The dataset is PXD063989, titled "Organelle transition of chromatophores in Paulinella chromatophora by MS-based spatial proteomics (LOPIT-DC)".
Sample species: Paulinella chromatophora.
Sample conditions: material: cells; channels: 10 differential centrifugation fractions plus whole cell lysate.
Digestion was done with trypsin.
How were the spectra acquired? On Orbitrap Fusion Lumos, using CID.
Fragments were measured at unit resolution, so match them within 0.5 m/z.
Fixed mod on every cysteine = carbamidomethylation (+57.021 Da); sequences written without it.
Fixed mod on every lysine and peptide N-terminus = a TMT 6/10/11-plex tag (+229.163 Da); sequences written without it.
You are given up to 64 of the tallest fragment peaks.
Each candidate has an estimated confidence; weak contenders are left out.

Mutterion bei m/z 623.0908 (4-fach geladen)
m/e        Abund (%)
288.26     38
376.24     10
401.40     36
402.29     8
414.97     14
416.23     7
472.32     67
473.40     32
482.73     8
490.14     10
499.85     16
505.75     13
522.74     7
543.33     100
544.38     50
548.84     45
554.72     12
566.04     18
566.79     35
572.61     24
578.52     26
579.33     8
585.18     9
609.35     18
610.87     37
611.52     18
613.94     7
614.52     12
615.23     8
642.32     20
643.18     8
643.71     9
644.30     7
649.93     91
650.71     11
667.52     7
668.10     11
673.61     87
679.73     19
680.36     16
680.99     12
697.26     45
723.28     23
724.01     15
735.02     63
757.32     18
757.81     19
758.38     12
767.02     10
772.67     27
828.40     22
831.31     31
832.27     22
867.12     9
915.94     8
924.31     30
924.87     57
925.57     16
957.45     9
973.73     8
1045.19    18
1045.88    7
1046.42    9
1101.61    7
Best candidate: N(deam)KENWLNSSEADVAALIR
Est. probability: 35%
Other candidates: NKEN(deam)WLNSSEADVAALIR (prob. 30%); NKENWLN(deam)SSEADVAALIR (prob. 25%)
The site of the modification is ambiguous.
Observed mass: 2488.334 Da
Peak identities (first sequence): {"288.26": "y2", "401.40": "y3", "472.32": "y4", "543.33": "y5", "642.32": "y6", "757.32": "y7", "828.40": "y8", "414.97": "y8++", "957.45": "y9", "522.74": "y10++", "416.23": "b3++", "723.28": "b8++", "767.02": "b9++", "867.12": "b11++", "924.87": "b12++", "1045.19": "b15++", "1101.61": "b16++", "566.79": "y11++ or b5++", "679.73": "y13++ or b7++", "831.31": "b10++ or b3", "402.29": "y3 isotope", "643.18": "y6 isotope"}